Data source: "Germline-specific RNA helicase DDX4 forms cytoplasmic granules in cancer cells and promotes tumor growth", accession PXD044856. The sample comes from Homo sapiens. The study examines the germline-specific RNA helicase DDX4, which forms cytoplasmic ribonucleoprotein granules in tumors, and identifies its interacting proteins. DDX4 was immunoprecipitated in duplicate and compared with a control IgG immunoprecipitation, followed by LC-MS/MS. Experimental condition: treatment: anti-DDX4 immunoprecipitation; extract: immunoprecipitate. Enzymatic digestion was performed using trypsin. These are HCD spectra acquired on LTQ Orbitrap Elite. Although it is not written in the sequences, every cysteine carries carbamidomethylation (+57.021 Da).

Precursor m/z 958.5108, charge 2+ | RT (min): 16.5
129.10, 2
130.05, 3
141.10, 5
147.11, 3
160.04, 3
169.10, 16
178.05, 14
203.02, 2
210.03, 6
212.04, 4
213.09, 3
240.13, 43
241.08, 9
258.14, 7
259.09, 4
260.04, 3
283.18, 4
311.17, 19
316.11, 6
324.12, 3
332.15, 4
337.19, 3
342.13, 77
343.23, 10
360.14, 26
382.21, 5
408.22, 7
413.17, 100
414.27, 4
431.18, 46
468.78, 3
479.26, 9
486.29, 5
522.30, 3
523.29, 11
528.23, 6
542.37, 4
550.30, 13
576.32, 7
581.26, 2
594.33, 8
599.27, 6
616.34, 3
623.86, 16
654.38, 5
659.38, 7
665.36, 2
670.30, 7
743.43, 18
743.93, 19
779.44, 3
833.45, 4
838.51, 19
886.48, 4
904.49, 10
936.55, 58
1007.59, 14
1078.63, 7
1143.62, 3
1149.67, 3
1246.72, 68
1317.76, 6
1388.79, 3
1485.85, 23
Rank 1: (+42.01)-SETAPAAPAAAPPAEKAPVK
How sure: 0.99
Competing matches: -
Chemical formula: C85H138N22O28
Precursor mass error: +1.0 ppm
Protein match: Histone H1.2 (H1-2, P16403)
Protein positions: 2-21
Neutral mass: 1915.007 Da
Peak identities:
129.10, 2 <y1-H2O+>
130.05, 3 <b1+>
141.10, 5 <internal AP-CO>
147.11, 3 <y1+>
160.04, 3 <?>
169.10, 16 <internal AP>
178.05, 14 <?>
203.02, 2 <?>
210.03, 6 <?>
212.04, 4 <?>
213.09, 3 <?>
240.13, 43 <internal APA>
241.08, 9 <b2-H2O+>
258.14, 7 <internal EK>
259.09, 4 <b2+>
260.04, 3 <?>
283.18, 4 <?>
311.17, 19 <internal APAA>
316.11, 6 <?>
324.12, 3 <?>
332.15, 4 <a3+>
337.19, 3 <internal PAAP>
342.13, 77 <b3-H2O+>
343.23, 10 <y3+>
360.14, 26 <b3+>
382.21, 5 <?>
408.22, 7 <internal PAAPA>
413.17, 100 <b4-H2O+>
414.27, 4 <y4+>
431.18, 46 <b4+>
468.78, 3 <?>
479.26, 9 <internal PAAPAA>
486.29, 5 <?>
522.30, 3 <?>
523.29, 11 <internal PPAEK>
528.23, 6 <b5+>
542.37, 4 <y5+>
550.30, 13 <?>
576.32, 7 <?>
581.26, 2 <b6-H2O+>
594.33, 8 <internal PPAEKA>
599.27, 6 <b6+>
616.34, 3 <?>
623.86, 16 <y13++>
654.38, 5 <y6-NH3+>
659.38, 7 <y14++>
665.36, 2 <?>
670.30, 7 <b7+>
743.43, 18 <y16++>
743.93, 19 <y16++ M+1>
779.44, 3 <?>
833.45, 4 <?>
838.51, 19 <?>
886.48, 4 <?>
904.49, 10 <?>
936.55, 58 <y9+>
1007.59, 14 <y10+>
1078.63, 7 <y11+>
1143.62, 3 <?>
1149.67, 3 <y12+>
1246.72, 68 <y13+>
1317.76, 6 <y14+>
1388.79, 3 <y15+>
1485.85, 23 <y16+>